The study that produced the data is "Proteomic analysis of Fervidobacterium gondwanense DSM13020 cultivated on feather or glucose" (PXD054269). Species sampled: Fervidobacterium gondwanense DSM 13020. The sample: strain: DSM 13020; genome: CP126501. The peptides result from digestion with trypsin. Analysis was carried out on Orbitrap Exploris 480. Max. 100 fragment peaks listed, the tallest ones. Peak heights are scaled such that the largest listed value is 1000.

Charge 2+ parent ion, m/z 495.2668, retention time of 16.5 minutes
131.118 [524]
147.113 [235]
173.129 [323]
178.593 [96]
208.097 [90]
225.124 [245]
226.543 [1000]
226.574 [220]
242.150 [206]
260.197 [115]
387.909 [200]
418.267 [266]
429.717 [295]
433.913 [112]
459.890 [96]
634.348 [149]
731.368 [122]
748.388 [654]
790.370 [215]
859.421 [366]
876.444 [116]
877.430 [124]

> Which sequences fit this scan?
IQNTDGTLK (confidence 0.99)

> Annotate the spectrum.
y1 (147.113), y2 (260.197), y4 (418.267), y6 (634.348), y7 (748.388), y8 (876.444), b2 (242.150), y8-NH3 (859.421), y8-H2O 2+ (429.717), b2-NH3 (225.124)